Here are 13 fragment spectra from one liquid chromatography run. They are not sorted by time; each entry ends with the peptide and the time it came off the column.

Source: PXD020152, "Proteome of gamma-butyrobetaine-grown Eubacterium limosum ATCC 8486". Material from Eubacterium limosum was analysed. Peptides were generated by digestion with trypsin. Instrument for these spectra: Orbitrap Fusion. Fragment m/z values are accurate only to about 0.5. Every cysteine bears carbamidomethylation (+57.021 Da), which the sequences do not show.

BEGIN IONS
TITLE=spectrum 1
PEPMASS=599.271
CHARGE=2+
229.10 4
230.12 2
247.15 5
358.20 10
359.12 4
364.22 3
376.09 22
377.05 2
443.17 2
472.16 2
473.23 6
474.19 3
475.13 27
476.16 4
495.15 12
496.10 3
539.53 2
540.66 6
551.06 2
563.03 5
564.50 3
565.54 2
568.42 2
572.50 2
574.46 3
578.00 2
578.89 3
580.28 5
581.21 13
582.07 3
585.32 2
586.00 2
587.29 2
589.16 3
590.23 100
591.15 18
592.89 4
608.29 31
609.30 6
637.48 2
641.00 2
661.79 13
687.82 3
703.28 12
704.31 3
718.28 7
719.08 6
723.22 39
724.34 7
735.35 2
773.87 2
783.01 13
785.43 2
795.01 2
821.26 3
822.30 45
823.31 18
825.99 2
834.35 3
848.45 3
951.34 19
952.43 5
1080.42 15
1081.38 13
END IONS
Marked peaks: 247.15 (y2 +EV), 376.09 (y3 +E), 475.13 (y4 +V), 703.28 (y6 +LD), 834.35 (y7 +M), 364.22 (b3 +TDF), 495.15 (b4 +M), 608.29 (b5 +L), 723.22 (b6 +D), 822.30 (b7 +V), 951.34 (b8 +E), 1080.42 (b9 +E), 229.10 (y2-18), 377.05 (y3 13C), 476.16 (y4 13C), 496.10 (b4 13C), 609.30 (b5 13C), 704.31 (y6 13C), 724.34 (b6 13C), 823.31 (b7 13C), 952.43 (b8 13C), 1081.38 (b9 13C)
Top candidate: TDFMLDVEEV, high
Elution time: 37.5 minutes

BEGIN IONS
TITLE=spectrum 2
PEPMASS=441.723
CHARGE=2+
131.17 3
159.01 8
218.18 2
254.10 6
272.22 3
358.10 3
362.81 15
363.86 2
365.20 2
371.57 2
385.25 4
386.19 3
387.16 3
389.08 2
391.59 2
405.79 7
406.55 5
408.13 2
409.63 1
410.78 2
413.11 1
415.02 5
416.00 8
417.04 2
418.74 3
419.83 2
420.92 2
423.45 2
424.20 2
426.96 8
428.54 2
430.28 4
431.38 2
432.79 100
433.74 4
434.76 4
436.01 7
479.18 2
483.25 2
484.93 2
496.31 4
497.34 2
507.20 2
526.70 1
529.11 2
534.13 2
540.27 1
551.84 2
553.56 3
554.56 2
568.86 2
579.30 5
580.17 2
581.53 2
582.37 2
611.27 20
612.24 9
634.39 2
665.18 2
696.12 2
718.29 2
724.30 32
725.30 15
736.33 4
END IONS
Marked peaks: 218.18 (y2 +AK), 496.31 (y4 +MF), 611.27 (y5 +D), 724.30 (y6 +L), 362.81 (y6^2), 159.01 (b2 +GT), 272.22 (b3 +L), 387.16 (b4 +D), 665.18 (b6 +MF), 736.33 (b7 +A), 254.10 (b3-18), 131.17 (a2), 432.79 (precursor-18^2), 612.24 (y5 13C), 725.30 (y6 13C)
Top candidate: GTLDMFAK, high
Elution time: 28.4 minutes

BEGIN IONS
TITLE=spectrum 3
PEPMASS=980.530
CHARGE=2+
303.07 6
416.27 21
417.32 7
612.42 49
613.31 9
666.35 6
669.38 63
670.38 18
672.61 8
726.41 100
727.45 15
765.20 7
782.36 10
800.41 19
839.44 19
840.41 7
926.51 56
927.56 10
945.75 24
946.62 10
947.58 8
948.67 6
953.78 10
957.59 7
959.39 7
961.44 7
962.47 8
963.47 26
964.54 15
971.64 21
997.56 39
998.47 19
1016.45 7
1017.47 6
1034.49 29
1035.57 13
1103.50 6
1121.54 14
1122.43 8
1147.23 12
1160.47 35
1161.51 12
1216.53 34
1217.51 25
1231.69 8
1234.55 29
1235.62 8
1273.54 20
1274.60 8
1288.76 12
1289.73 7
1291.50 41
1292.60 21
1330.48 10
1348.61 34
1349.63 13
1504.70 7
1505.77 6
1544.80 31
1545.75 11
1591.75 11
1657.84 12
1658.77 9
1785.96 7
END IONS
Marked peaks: 303.07 (y2 +QR), 416.27 (y3 +L), 612.42 (y5 +PV), 669.38 (y6 +G), 726.41 (y7 +G), 839.44 (y8 +L), 926.51 (y9 +S), 997.56 (y10 +A), 1160.47 (y11 +Y), 1231.69 (y12 +A), 1288.76 (y13 +G), 1504.70 (y15 +DT), 1591.75 (y16 +S), 800.41 (b9), 963.47 (b10 +Y), 1034.49 (b11 +A), 1121.54 (b12 +S), 1234.55 (b13 +L), 1291.50 (b14 +G), 1348.61 (b15 +G), 1544.80 (b17 +PV), 1657.84 (b18 +L), 1785.96 (b19 +Q), 782.36 (b9-18), 1016.45 (b11-18), 1103.50 (b12-18), 1216.53 (b13-18), 1273.54 (b14-18), 971.64 (precursor-18^2), 417.32 (y3 13C), 613.31 (y5 13C), 670.38 (y6 13C), 727.45 (y7 13C), 840.41 (y8 13C), 927.56 (y9 13C), 964.54 (b10 13C), 998.47 (y10 13C), 1035.57 (b11 13C), 1122.43 (b12 13C), 1161.51 (y11 13C), 1217.51 (b13-18 13C), 1235.62 (b13 13C), 1274.60 (b14-18 13C), 1289.73 (y13 13C), 1292.60 (b14 13C), 1349.63 (b15 13C), 1505.77 (y15 13C), 1545.75 (b17 13C), 1658.77 (b18 13C)
Top candidate: AVVVSDTGAYASLGGPVLQR, high
Elution time: 31.4 minutes

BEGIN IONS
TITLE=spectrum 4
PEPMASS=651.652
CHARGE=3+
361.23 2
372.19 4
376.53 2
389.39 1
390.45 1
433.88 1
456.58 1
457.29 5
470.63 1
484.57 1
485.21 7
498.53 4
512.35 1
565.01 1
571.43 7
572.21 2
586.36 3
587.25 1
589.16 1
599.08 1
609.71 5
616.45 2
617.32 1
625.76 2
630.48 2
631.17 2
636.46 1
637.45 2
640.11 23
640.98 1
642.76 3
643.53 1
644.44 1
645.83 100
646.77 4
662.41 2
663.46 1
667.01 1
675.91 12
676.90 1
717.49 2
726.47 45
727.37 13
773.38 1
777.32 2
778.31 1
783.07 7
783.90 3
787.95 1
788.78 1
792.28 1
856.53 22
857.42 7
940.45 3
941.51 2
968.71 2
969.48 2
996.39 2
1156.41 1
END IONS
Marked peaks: 662.41 (y5), 777.32 (y6 +D), 940.45 (y7 +Y), 675.91 (y11^2), 726.47 (y12^2 +T), 783.07 (y13^2 +I), 856.53 (y14^2 +F), 571.43 (y14^3), 717.49 (y12-18^2), 372.19 (b3-17), 485.21 (b4-17), 586.36 (b5-17), 645.83 (precursor-18^3), 587.25 (b5-17 13C), 663.46 (y5 13C), 941.51 (y7 13C)
Top candidate: QIFITGHSEYDWDTLK, high
Elution time: 31.6 minutes

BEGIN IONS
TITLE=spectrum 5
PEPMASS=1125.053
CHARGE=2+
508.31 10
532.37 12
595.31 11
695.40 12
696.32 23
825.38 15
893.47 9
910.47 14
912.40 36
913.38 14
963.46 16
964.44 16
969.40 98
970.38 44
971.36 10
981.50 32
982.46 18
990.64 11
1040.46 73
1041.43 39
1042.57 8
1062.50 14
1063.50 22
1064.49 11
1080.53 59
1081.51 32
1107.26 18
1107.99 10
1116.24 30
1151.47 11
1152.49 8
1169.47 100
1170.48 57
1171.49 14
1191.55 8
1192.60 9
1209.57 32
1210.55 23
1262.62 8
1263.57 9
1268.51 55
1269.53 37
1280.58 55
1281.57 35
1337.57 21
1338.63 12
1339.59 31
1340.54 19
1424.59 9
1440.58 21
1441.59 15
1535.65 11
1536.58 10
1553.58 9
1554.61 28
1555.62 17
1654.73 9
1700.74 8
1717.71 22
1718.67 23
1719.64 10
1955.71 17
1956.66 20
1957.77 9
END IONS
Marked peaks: 508.31 (y4), 595.31 (y5 +S), 696.32 (y6 +T), 825.38 (y7 +E), 912.40 (y8 +S), 969.40 (y9 +G), 1040.46 (y10 +A), 1169.47 (y11 +E), 1268.51 (y12 +V), 1339.59 (y13 +A), 1440.58 (y14 +T), 1554.61 (y15 +N), 1717.71 (y16 +Y), 990.64 (y18^2 +YV), 532.37 (b5), 695.40 (b6 +Y), 910.47 (b8 +NT), 981.50 (b9 +A), 1080.53 (b10 +V), 1209.57 (b11 +E), 1280.58 (b12 +A), 1337.57 (b13 +G), 1424.59 (b14 +S), 1553.58 (b15 +E), 1654.73 (b16 +T), 1151.47 (y11-18), 1700.74 (y16-17), 893.47 (b8-17), 963.46 (b9-18), 1062.50 (b10-18), 1063.50 (b10-17), 1191.55 (b11-18), 1192.60 (b11-17), 1262.62 (b12-18), 1263.57 (b12-17), 1535.65 (b15-18), 1116.24 (precursor-18^2), 913.38 (y8 13C), 970.38 (y9 13C), 982.46 (b9 13C), 1041.43 (y10 13C), 1064.49 (b10-17 13C), 1081.51 (b10 13C), 1170.48 (y11 13C), 1210.55 (b11 13C), 1269.53 (y12 13C), 1281.57 (b12 13C), 1338.63 (b13 13C), 1340.54 (y13 13C), 1441.59 (y14 13C), 1536.58 (b15-18 13C), 1555.62 (y15 13C), 1718.67 (y16 13C)
Top candidate: AVVYVYNTAVEAGSETSDVFK, high
Elution time: 33.4 minutes

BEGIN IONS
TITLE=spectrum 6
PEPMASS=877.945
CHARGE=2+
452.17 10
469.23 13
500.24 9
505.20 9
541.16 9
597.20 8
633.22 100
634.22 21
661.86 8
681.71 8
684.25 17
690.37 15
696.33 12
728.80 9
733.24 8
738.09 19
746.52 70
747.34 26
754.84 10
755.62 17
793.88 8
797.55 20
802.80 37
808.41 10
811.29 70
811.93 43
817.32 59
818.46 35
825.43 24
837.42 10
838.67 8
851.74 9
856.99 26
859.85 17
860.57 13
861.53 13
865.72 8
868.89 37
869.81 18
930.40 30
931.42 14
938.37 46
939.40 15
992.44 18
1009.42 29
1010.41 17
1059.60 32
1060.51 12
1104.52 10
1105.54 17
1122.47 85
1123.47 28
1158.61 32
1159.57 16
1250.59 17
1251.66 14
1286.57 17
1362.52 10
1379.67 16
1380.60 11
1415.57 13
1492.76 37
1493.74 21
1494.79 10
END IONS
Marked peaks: 505.20 (y4), 633.22 (y5 +K), 746.52 (y6 +L), 817.32 (y7 +A), 930.40 (y8 +I), 1059.60 (y9 +E), 1158.61 (y10 +V), 1286.57 (y11 +Q), 1415.57 (y12 +E), 469.23 (b5), 597.20 (b6 +Q), 696.33 (b7 +V), 825.43 (b8 +E), 938.37 (b9 +I), 1009.42 (b10 +A), 1122.47 (b11 +L), 1250.59 (b12 +K), 1379.67 (b13 +E), 1492.76 (b14 +L), 811.29 (b15^2 +E), 452.17 (b5-17), 992.44 (b10-17), 1104.52 (b11-18), 1105.54 (b11-17), 868.89 (precursor-18^2), 634.22 (y5 13C), 747.34 (y6 13C), 818.46 (y7 13C), 931.42 (y8 13C), 939.40 (b9 13C), 1010.41 (b10 13C), 1060.51 (y9 13C), 1123.47 (b11 13C), 1159.57 (y10 13C), 1251.66 (b12 13C), 1380.60 (b13 13C), 1493.74 (b14 13C)
Top candidate: GPNAEQVEIALKELED, high
Elution time: 35.5 minutes

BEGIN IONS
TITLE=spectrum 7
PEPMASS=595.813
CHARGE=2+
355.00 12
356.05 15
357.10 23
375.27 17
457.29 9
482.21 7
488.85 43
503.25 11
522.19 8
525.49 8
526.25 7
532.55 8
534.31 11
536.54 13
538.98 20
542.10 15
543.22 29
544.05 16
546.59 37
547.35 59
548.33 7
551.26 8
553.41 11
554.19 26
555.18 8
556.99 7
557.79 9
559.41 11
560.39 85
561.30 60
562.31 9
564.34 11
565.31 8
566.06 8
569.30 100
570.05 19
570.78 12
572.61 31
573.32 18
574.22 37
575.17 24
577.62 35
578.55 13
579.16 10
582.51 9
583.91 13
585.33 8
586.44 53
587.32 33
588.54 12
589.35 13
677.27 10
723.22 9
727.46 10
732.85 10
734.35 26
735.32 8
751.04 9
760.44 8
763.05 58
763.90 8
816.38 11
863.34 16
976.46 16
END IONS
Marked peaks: 375.27 (y3 +SIR), 503.25 (y4 +Q), 574.22 (y5 +A), 734.35 (y6 +C), 863.34 (y7 +E), 976.46 (y8 +L), 488.85 (y8^2), 457.29 (b4), 816.38 (b7 +CAQ), 586.44 (precursor-18^2), 735.32 (y6 13C)
Top candidate: LTLECAQSIR, high
Elution time: 26.7 minutes

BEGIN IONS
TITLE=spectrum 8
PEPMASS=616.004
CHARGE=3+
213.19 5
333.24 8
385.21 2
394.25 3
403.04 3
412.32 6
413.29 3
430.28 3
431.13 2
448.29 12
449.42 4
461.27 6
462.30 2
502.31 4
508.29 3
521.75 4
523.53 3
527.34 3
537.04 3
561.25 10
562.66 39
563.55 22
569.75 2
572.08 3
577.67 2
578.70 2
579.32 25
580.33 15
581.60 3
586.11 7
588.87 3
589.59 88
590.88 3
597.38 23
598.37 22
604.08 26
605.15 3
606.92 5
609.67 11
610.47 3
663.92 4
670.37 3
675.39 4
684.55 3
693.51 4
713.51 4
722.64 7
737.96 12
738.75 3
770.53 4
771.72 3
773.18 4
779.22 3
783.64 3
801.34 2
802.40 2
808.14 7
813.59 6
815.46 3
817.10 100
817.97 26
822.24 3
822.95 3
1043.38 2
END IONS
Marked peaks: 333.24 (y3 +TGR), 461.27 (y4 +Q), 675.39 (y6 +LT), 523.53 (y10^2), 722.64 (y14^2), 502.31 (b5), 693.51 (b14^2), 385.21 (b4-18), 670.37 (b7-18), 561.25 (a6), 462.30 (y4 13C)
Top candidate: DSSLVSVIGLAELTQTGR, high
Elution time: 39.3 minutes

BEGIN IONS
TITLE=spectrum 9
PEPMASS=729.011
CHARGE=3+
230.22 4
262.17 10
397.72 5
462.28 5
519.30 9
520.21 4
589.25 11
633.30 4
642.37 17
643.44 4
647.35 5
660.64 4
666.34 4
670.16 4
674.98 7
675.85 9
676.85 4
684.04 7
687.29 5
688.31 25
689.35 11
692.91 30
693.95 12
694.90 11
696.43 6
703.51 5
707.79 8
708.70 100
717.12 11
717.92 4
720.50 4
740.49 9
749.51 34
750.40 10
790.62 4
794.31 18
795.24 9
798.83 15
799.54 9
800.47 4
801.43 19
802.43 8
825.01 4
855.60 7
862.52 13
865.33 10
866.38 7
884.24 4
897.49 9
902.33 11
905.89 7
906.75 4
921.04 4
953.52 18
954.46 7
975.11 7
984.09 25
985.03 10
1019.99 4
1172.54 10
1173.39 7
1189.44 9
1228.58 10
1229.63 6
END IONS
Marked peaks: 262.17 (y2 +DK), 462.28 (y4 +SI), 519.30 (y5 +G), 647.35 (y6 +Q), 794.31 (y7 +M(+15.99)), 397.72 (y7^2), 865.33 (y8 +A), 642.37 (y12^2), 692.91 (y13^2 +T), 749.51 (y14^2 +L), 798.83 (y15^2 +V), 855.60 (y16^2 +I), 984.09 (y19^2 +GAE), 589.25 (b6), 688.31 (b7 +V), 801.43 (b8 +L), 902.33 (b9 +T), 1189.44 (b12 +DGD), 696.43 (b14^2 +MA), 862.52 (b17^2 +M(+15.99)QG), 905.89 (b18^2 +S), 1019.99 (b20^2 +ID), 633.30 (y12-18^2), 740.49 (y14-18^2), 687.29 (b14-18^2), 825.01 (b16-18^2), 953.52 (b19-18^2), 520.21 (y5 13C), 689.35 (b7 13C), 795.24 (y7 13C), 802.43 (b8 13C), 866.38 (y8 13C)
Top candidate: AFGAEIVLTDGDMAM(+15.99)QGSIDK, high
Elution time: 33.0 minutes

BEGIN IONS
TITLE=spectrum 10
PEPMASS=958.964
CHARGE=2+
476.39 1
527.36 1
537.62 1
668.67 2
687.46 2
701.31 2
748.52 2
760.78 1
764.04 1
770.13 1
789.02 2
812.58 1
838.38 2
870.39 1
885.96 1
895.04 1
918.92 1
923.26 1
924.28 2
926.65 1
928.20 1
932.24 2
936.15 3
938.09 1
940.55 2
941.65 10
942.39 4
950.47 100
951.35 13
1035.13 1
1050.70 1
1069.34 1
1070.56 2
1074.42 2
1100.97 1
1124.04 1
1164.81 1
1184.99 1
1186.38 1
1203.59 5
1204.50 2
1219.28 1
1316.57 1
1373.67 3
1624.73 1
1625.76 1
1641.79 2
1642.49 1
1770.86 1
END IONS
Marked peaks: 1203.59 (y10), 1373.67 (y12 +GI), 1641.79 (b15), 942.39 (y8-18), 940.55 (b9-17), 1204.50 (y10 13C)
Top candidate: QNTAEGIENEINKAEEK, high
Elution time: 27.7 minutes

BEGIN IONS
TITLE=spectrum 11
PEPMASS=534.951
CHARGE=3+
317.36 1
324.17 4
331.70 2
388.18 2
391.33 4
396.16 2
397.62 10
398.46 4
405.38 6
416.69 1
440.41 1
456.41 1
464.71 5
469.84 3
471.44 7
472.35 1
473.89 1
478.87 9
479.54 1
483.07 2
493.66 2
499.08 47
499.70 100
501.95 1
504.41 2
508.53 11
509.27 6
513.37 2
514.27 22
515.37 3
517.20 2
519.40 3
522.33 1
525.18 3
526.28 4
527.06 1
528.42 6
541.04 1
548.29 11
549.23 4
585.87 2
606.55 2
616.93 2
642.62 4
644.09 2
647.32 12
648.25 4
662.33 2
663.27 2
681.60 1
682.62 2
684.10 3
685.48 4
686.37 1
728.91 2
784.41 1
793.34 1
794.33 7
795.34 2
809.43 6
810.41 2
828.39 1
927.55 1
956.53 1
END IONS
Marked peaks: 548.29 (y5), 647.32 (y6 +V), 324.17 (y6^2), 794.33 (y7 +F), 397.62 (y7^2), 499.08 (b4), 331.70 (b5^2 +Y), 809.43 (b6 +F), 405.38 (b6^2), 478.87 (b7^2 +F), 528.42 (b8^2 +V), 549.23 (y5 13C), 648.25 (y6 13C), 795.34 (y7 13C), 810.41 (b6 13C)
Top candidate: LKQEYFFVCAGLK, high
Elution time: 31.0 minutes

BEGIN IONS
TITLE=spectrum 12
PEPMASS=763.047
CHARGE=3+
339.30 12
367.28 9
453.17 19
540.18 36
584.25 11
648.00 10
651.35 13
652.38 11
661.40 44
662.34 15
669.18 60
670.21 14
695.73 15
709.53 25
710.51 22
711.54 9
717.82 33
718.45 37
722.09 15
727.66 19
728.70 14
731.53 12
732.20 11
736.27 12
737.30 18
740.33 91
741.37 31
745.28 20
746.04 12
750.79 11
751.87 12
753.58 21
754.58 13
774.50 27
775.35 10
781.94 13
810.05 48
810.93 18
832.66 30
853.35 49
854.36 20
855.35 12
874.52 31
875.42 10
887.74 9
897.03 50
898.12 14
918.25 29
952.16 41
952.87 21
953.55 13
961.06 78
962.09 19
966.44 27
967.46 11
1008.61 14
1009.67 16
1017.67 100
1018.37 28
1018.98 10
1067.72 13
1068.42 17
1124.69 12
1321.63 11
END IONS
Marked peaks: 453.17 (y3 +YDR), 540.18 (y4 +S), 669.18 (y5 +E), 740.33 (y6 +A), 853.35 (y7 +L), 966.44 (y8 +I), 695.73 (y12^2), 731.53 (y13^2 +A), 781.94 (y14^2 +T), 832.66 (y15^2 +T), 897.03 (y16^2 +E), 961.06 (y17^2 +Q), 1017.67 (y18^2 +I), 367.28 (b4), 1321.63 (b13), 661.40 (b13^2), 717.82 (b14^2 +I), 774.50 (b15^2 +L), 810.05 (b16^2 +A), 874.52 (b17^2 +E), 918.25 (b18^2 +S), 670.21 (y5 13C), 741.37 (y6 13C), 854.36 (y7 13C), 967.46 (y8 13C)
Top candidate: GPVIQETTAEHSAILAESYDR, high
Elution time: 28.8 minutes

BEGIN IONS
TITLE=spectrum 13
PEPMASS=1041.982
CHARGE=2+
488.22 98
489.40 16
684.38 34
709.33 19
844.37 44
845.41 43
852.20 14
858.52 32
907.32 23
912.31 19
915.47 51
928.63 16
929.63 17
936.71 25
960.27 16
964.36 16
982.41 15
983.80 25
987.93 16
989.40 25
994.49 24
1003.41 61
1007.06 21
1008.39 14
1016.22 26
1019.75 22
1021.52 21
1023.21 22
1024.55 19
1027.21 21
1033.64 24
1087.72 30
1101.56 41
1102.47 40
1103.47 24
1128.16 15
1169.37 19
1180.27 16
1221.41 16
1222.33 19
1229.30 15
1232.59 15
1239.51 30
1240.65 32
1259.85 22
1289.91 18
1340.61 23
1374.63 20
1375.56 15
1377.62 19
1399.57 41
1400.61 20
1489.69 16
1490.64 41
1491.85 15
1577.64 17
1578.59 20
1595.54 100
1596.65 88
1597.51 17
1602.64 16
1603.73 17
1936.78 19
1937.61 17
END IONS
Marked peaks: 488.22 (y4), 684.38 (y6 +PV), 844.37 (y7 +C), 915.47 (y8 +A), 1101.56 (y10 +GE), 1374.63 (y12 +CL), 1489.69 (y13 +D), 1602.64 (y14 +L), 709.33 (b6), 982.41 (b8 +CL), 1239.51 (b11 +GEA), 1399.57 (b12 +C), 1595.54 (b14 +PV), 1936.78 (b17 +PLM), 964.36 (b8-18), 1221.41 (b11-18), 1577.64 (b14-18), 489.40 (y4 13C), 1375.56 (y12 13C), 1400.61 (b12 13C), 1596.65 (b14 13C), 1603.73 (y14 13C), 1937.61 (b17 13C)
Top candidate: SEYTLDCLGEACPVPLMK, high
Elution time: 33.9 minutes